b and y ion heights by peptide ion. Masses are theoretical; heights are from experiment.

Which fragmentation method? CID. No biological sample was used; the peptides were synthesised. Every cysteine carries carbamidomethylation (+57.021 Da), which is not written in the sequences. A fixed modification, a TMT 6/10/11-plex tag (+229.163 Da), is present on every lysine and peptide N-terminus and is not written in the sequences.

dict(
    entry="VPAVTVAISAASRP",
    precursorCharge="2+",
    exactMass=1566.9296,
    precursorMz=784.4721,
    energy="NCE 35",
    mz=[329.239, 497.328, 501.278, 588.310, 596.397, 697.445, 701.394, 726.940, 772.431, 867.550, 871.500, 972.547, 980.634, 1071.616, 1142.653, 1239.706],
    relInt=[314, 20, 20, 39, 59, 59, 39, 314, 39, 39, 39, 98, 20, 39, 59, 1000],
    ion=["b1", "b3", "y5", "y6", "b4", "b5", "y7", "b13^2+", "y8", "b7", "y9", "y10", "b8", "y11", "y12", "y13"]
)

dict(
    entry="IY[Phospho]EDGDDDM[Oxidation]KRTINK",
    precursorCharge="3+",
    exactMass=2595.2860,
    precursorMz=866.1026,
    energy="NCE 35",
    mz=[343.254, 376.276, 430.779, 490.319, 586.284, 603.403, 609.408, 682.926, 704.450, 715.327, 740.440, 797.953, 830.353, 855.466, 860.552, 883.977, 887.375, 941.491, 946.929, 997.453, 1002.402, 1006.012, 1053.995, 1111.016, 1117.429, 1127.527, 1217.809, 1232.456, 1364.845],
    relInt=[60, 90, 20, 50, 30, 60, 40, 650, 120, 90, 630, 740, 1000, 90, 10, 990, 30, 60, 20, 50, 360, 20, 40, 30, 270, 60, 10, 250, 10],
    ion=["b1", "y1", "y5^2+", "y2", "b2", "y3", "y6^2+", "y7^2+", "y4", "b3", "y8^2+", "y9^2+", "b4", "y10^2+", "y5", "y11^2+", "b5", "y12^2+", "b11^2+", "b12^2+", "b6", "y13^2+", "b13^2+", "b14^2+", "b7", "y14^2+", "y6", "b8", "y7"]
)

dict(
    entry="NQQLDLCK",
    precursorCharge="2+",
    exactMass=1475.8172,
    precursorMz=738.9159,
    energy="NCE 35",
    mz=[344.213, 376.276, 472.272, 536.306, 600.330, 649.390, 713.414, 764.417, 828.441, 877.501, 941.525, 1005.560, 1101.556, 1133.619],
    relInt=[80, 170, 90, 160, 170, 980, 160, 190, 1000, 170, 110, 110, 140, 90],
    ion=["b1", "y1", "b2", "y2", "b3", "y3", "b4", "y4", "b5", "y5", "b6", "y6", "b7", "y7"]
)

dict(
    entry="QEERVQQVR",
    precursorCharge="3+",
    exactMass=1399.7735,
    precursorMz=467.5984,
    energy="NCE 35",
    mz=[175.119, 274.187, 315.190, 358.229, 386.711, 393.241, 402.246, 436.245, 457.762, 487.271, 500.275, 522.283, 530.305, 564.304, 613.838, 616.314, 629.373],
    relInt=[125, 27, 22, 120, 109, 239, 65, 65, 1000, 527, 87, 49, 114, 337, 185, 98, 98],
    ion=["y1", "y2", "y5^2+", "b1", "b4^2+", "y6^2+", "y3", "b5^2+", "y7^2+", "b2", "b6^2+", "y8^2+", "y4", "b7^2+", "b8^2+", "b3", "y5"]
)

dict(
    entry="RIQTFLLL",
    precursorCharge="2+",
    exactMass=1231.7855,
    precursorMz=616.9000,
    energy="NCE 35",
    mz=[245.186, 358.270, 364.734, 386.271, 438.269, 494.811, 499.355, 505.338, 551.353, 606.386, 627.414, 728.462, 875.530, 988.614, 1101.698],
    relInt=[40, 20, 20, 20, 150, 620, 40, 10, 1000, 20, 10, 10, 40, 170, 40],
    ion=["y2", "y3", "b4^2+", "b1", "b5^2+", "b6^2+", "b2", "y4", "b7^2+", "y5", "b3", "b4", "b5", "b6", "b7"]
)

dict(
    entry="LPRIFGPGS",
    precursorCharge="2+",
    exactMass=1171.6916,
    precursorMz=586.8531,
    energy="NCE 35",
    mz=[260.124, 317.146, 343.254, 355.250, 415.730, 428.784, 440.307, 457.295, 464.214, 505.821, 534.332, 577.298, 596.408, 709.492, 733.399, 830.452, 856.561, 913.582],
    relInt=[150, 100, 430, 30, 30, 90, 30, 220, 40, 70, 150, 20, 30, 20, 10, 1000, 40, 50],
    ion=["y3", "y4", "b1", "b4^2+", "y8^2+", "b5^2+", "b2", "b6^2+", "y5", "b7^2+", "b8^2+", "y6", "b3", "b4", "y7", "y8", "b5", "b6"]
)

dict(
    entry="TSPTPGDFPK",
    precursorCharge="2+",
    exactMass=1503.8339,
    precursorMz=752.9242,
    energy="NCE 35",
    mz=[331.218, 376.276, 396.726, 418.250, 445.253, 473.328, 495.777, 515.303, 544.303, 587.819, 616.350, 620.397, 713.403, 735.424, 770.425, 792.445, 885.452, 889.498, 990.546, 1032.520, 1087.599, 1129.573, 1174.631],
    relInt=[90, 310, 10, 140, 40, 300, 10, 20, 30, 50, 190, 790, 120, 300, 20, 40, 1000, 260, 30, 120, 200, 40, 90],
    ion=["b1", "y1", "y5^2+", "b2", "y6^2+", "y2", "y7^2+", "b3", "y8^2+", "y9^2+", "b4", "y3", "b5", "y4", "b6", "y5", "b7", "y6", "y7", "b8", "y8", "b9", "y9"]
)

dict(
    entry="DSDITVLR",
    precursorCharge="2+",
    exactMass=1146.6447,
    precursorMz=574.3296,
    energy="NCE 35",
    mz=[175.119, 288.203, 345.197, 387.271, 432.229, 488.319, 547.256, 601.403, 660.340, 716.430, 761.388, 803.462, 860.456, 973.540],
    relInt=[90, 20, 130, 20, 30, 40, 1000, 850, 90, 30, 180, 170, 290, 240],
    ion=["y1", "y2", "b1", "y3", "b2", "y4", "b3", "y5", "b4", "y6", "b5", "y7", "b6", "b7"]
)

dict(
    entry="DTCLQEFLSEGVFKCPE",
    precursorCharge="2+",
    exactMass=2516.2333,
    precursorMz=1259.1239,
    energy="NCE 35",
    mz=[405.144, 446.245, 606.275, 719.360, 762.402, 847.418, 909.470, 976.461, 1008.539, 1036.505, 1057.056, 1065.560, 1087.029, 1123.529, 1137.071, 1185.597, 1194.603, 1236.613, 1281.635, 1323.645, 1394.719, 1452.688, 1509.709, 1541.787, 1608.778, 1670.830, 1755.846, 1798.888, 1911.972],
    relInt=[20, 20, 90, 130, 160, 230, 320, 400, 80, 10, 910, 500, 30, 780, 1000, 100, 260, 480, 330, 130, 200, 250, 120, 210, 210, 120, 90, 50, 40],
    ion=["y3", "b2", "b3", "b4", "y4", "b5", "y5", "b6", "y6", "y15^2+", "b14^2+", "y7", "y16^2+", "b7", "b15^2+", "b16^2+", "y8", "b8", "y9", "b9", "y10", "b10", "b11", "y11", "b12", "y12", "b13", "y13", "y14"]
)

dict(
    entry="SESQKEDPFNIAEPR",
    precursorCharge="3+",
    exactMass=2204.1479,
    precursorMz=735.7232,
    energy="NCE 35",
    mz=[272.172, 446.245, 472.251, 574.322, 631.835, 699.378, 753.896, 810.917, 867.459, 880.462, 902.978, 943.500, 944.984, 967.499, 1016.025, 1058.526, 1262.663],
    relInt=[130, 20, 10, 70, 1000, 10, 20, 40, 70, 30, 40, 500, 340, 450, 20, 10, 30],
    ion=["y2", "b2", "y4", "b6^2+", "b7^2+", "y6", "b9^2+", "b10^2+", "b11^2+", "y13^2+", "b12^2+", "y8", "y14^2+", "b13^2+", "b14^2+", "y9", "b7"]
)